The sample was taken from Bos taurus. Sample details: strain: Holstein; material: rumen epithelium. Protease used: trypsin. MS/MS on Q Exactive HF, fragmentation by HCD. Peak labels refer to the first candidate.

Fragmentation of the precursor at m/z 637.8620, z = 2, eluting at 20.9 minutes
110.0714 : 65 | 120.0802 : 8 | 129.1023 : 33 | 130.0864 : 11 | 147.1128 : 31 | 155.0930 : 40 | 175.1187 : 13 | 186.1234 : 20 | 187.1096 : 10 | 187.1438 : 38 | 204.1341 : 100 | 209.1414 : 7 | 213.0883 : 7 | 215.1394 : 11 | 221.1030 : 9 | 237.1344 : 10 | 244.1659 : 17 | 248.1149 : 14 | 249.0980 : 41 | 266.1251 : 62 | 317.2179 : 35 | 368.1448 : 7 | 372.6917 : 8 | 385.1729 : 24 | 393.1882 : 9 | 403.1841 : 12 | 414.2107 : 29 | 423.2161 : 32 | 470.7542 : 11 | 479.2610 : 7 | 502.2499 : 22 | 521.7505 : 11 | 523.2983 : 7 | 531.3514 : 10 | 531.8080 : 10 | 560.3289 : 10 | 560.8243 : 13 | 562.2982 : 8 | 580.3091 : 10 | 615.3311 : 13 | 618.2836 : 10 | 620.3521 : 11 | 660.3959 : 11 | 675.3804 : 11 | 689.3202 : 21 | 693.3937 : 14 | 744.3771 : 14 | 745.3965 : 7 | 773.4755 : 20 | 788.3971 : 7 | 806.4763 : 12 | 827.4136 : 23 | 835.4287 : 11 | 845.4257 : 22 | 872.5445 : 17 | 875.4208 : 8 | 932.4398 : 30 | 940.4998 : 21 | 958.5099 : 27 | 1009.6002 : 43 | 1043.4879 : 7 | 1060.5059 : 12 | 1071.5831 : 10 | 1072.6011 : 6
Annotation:
- y1 +K, 147.1128
- y2 +G, 204.1341
- y3 +I, 317.2179
- y5 +TL, 531.3514
- y6 +E, 660.3959
- y7 +I, 773.4755
- y8 +V, 872.5445
- y9 +H, 1009.6002
- b2 +HQ, 266.1251
- b3 +H, 403.1841
- b4 +V, 502.2499
- b5 +I, 615.3311
- b6 +E, 744.3771
- b6^2, 372.6917
- b7 +T, 845.4257
- b7^2, 423.2161
- b8 +L, 958.5099
- b9 +I, 1071.5831
- y1-18, 129.1023
- y1-17, 130.0864
- y2-18, 186.1234
- y2-17, 187.1096
- y10-18^2, 560.3289
- y10-17^2, 560.8243
- b2-18, 248.1149
- b2-17, 249.0980
- b3-18, 385.1729
- b7-18, 827.4136
- b7-18^2, 414.2107
- b8-18, 940.4998
- b8-18^2, 470.7542
- internal TL-28, 187.1438
- internal HV-28, 209.1414
- internal TL, 215.1394
- internal HV, 237.1344
- internal HVIE, 479.2610
- imm. H, 110.0714
Top hit: HQHVIETLIGK [secure]
Modified residues: none | Precursor error: -3.8 ppm | Matched intensity: 73% | Bonds covered: 9 of 10 | Protein match: T-complex protein 1 subunit epsilon (CCT5, F1MWD3) | Residues: 503-513 | Taxon: Bos taurus | Observed mass: 1273.709 Da | Order not fixed by the main ion series: H1-Q2